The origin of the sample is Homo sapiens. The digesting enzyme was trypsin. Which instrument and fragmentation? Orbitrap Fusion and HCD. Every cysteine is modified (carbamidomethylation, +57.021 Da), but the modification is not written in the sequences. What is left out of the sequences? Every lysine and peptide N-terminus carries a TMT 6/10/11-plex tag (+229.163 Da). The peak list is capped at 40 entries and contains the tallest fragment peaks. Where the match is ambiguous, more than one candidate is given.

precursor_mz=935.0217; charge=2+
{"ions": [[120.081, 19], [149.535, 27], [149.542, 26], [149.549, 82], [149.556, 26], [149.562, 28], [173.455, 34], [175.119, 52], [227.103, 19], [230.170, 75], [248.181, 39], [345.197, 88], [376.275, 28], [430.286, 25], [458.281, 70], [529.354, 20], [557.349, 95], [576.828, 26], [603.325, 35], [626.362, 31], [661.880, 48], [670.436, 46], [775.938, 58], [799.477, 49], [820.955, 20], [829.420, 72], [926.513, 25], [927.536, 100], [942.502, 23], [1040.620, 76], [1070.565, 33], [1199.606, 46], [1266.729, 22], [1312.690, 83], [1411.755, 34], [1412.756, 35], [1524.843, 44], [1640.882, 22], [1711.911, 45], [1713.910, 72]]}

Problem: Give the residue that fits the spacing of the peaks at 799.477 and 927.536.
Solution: The spacing comes out at 128.059. That corresponds to glutamine (Q), residue mass 128.059.

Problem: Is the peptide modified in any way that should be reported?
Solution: None to report.

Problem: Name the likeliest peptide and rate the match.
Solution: DLVLEQIPEIWER
ID confidence: 0.99

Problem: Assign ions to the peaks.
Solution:
- y1, 175.119
- y4, 603.325
- y6, 829.420
- y7, 942.502
- y8, 1070.565
- y9, 1199.606
- y10, 1312.690
- y11, 1411.755
- y12, 1524.843
- b1, 345.197
- b2, 458.281
- b3, 557.349
- b4, 670.436
- b5, 799.477
- b6, 927.536
- b7, 1040.620
- a2, 430.286
- a3, 529.354
- p-NH3²⁺, 926.513
- int. PE, 227.103
- cleaved tag, 230.170
- y11 isotope, 1412.756

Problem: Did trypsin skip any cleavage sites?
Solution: No.

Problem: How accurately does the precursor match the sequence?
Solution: The calculated m/z comes out at 935.0196, for an error of +2.2 ppm.

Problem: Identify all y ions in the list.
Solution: y1, y4, y6, y7, y8, y9, y10, y11 and y12.